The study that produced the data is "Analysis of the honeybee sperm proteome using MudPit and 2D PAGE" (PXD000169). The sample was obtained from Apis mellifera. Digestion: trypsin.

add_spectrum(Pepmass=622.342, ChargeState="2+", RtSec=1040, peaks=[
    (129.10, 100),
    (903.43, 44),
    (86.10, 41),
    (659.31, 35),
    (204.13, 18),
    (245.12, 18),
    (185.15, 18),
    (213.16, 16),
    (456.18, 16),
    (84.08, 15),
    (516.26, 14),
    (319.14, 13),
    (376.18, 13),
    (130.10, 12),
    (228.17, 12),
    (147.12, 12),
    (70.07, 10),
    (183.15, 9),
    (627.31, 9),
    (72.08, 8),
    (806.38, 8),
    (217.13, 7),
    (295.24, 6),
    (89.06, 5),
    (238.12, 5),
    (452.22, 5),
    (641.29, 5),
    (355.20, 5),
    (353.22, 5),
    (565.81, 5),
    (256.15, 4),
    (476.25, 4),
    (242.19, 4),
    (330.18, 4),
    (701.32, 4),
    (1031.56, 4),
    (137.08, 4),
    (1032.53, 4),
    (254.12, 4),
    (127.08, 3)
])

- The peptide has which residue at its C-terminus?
  K, lysine.

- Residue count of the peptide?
  A total of 11 residues.

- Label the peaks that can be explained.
  y1 +K: 147.12
y2 +G: 204.13
y4 +GD: 376.18
y6 +PW: 659.31
y7 +F: 806.38
y8 +P: 903.43
y8++: 452.22
y9++ +K: 516.26
y10++ +V: 565.81
b2 +IV: 213.16
y1-H2O: 129.10
y6-H2O: 641.29
int. PF-CO: 217.13
int. VK: 228.17
int. PF: 245.12
int. PWGD: 456.18
imm P: 70.07
imm V: 72.08
imm K-NH3: 84.08
imm L/I: 86.10

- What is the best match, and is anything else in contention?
  IVKPFPWGDGK
Reliability: 99%